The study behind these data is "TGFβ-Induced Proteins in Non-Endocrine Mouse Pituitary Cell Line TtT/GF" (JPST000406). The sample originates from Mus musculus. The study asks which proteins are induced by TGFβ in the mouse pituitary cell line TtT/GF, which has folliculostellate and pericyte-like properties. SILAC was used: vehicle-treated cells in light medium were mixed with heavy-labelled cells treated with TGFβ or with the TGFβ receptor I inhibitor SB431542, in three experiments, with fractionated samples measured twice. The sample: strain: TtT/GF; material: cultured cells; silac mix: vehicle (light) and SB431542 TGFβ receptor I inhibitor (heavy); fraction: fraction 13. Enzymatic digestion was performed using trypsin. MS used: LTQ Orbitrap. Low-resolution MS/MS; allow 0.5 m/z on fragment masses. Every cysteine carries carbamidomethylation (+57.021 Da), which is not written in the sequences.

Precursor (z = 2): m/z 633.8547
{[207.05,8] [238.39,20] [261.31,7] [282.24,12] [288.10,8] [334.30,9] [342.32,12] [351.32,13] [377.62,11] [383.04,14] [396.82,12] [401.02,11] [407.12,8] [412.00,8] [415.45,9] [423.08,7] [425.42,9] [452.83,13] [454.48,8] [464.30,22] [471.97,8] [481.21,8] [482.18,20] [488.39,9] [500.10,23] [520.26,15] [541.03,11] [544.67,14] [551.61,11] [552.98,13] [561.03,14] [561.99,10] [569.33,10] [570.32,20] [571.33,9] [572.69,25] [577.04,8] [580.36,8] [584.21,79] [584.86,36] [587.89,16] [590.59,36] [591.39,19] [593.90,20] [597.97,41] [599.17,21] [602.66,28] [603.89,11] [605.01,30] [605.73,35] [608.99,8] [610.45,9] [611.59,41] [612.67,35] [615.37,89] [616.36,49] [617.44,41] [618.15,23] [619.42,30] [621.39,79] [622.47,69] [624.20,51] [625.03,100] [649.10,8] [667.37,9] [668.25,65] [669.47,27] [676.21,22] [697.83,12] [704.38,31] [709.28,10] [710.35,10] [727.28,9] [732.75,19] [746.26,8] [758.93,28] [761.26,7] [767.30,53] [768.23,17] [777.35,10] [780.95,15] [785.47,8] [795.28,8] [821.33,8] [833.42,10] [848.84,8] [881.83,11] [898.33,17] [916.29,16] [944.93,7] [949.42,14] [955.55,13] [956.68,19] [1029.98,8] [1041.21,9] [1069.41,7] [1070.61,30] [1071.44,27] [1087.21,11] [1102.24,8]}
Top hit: VPDGMVGFIIGR(+6) [0.99]
Chemical formula: C51[13C]6H93N15O15S
Share of listed intensity explained: 25%
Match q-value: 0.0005
Protein's organism: Mus musculus
Measured neutral mass: 1265.695 Da
Order taken from the database: G4-M5, I10-R12
Annotation: 351.32: y3; 464.30: y4; 611.59: y5; 668.25: y6; 767.30: y7; 955.55: y9; 1070.61: y10; 584.21: y11²⁺; 500.10: b5; 916.29: b9; 482.18: b5-H2O; 785.47: b8-H2O; 898.33: y8 or b9-H2O; 625.03: p-H2O²⁺; 768.23: y7 isotope